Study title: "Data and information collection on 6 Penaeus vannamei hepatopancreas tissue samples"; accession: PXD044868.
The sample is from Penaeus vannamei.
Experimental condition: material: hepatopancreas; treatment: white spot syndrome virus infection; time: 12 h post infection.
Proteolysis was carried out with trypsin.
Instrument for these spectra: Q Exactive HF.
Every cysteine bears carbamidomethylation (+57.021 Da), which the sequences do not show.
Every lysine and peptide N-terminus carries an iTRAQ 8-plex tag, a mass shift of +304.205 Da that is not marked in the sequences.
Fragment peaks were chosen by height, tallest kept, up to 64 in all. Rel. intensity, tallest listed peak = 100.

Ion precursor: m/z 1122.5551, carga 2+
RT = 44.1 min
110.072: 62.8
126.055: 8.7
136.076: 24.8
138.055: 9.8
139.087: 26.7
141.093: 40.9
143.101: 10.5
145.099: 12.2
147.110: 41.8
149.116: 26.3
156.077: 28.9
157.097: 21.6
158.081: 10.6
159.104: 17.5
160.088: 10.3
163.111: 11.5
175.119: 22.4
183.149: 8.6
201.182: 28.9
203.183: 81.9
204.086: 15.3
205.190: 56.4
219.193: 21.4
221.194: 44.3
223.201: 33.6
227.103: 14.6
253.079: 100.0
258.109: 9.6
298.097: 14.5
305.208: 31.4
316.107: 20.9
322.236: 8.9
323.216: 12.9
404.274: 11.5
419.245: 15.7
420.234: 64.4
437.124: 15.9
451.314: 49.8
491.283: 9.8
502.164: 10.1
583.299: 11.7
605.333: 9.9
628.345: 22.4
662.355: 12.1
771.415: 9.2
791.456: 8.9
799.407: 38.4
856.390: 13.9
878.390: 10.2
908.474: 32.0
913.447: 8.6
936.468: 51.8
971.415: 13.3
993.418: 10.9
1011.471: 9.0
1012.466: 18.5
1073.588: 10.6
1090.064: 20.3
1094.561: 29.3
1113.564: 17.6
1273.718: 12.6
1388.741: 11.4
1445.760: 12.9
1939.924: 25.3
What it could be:
  DYTGDDVTPENFLK with a sodium ion in place of a proton (+21.982 Da) (unlocalised) (0.40)
Peak assignments: 136.076 (imm. Y) | 305.208 (cleaved tag) | 420.234 (b1) | 451.314 (y1) | 583.299 (b2) | 628.345 (y8-18(2+)) | 856.390 (b5) | 971.415 (b6) | 1073.588 (y6) | 1113.564 (precursor-18(2+)) | 1273.718 (y8) | 1388.741 (y9)